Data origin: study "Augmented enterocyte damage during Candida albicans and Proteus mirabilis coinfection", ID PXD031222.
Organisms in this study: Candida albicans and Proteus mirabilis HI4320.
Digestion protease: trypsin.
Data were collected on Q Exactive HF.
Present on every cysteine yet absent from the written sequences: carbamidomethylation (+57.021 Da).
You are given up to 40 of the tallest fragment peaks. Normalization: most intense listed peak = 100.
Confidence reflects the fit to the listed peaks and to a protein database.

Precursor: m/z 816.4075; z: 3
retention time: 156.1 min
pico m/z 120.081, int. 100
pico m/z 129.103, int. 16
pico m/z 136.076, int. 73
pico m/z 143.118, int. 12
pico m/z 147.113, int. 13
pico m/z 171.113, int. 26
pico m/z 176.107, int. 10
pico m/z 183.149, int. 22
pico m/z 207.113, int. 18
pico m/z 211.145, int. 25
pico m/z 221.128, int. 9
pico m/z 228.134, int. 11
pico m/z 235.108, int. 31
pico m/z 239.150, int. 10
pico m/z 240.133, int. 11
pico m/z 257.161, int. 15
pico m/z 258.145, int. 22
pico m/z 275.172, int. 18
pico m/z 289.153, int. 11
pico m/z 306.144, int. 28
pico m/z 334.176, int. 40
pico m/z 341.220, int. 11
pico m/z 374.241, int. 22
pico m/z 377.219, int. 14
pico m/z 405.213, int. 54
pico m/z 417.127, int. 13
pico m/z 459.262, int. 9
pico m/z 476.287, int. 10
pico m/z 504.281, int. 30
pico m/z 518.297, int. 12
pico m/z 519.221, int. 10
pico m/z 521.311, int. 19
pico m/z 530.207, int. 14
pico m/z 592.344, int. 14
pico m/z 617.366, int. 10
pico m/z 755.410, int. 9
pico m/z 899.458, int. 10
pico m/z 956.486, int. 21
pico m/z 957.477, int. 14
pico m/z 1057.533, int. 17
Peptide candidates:
* VAYAVIGDEDPLFTGGSYAFVQK (prob. 0.99)
Mods: none
Molecular formula: C114H167N25O35
Error: -2.0 ppm
Backbone bonds with an ion: 14 of 22
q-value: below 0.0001
Organism: Proteus mirabilis
Residues whose order the peaks leave open: V1-A2, G7-F13, G16-S17
Peak annotations: 120.081 = imm(F), 129.103 = y1-H2O, 136.076 = imm(Y), 143.118 = a2, 147.113 = y1, 171.113 = b2, 183.149 = internal PL-CO, 207.113 = internal AY-CO, 211.145 = internal PL, 228.134 = internal VQ, 235.108 = internal AY, 257.161 = y2-H2O, 258.145 = y2-NH3, 275.172 = y2, 306.144 = internal AYA, 334.176 = b3, 341.220 = internal AVIG, 374.241 = y3, 377.219 = a4, 405.213 = b4, 417.127 = internal GDED, 459.262 = internal PLFT, 476.287 = a5, 504.281 = b5, 521.311 = y4, 592.344 = y5, 617.366 = b6, 755.410 = y6, 899.458 = y8, 956.486 = y9, 1057.533 = y10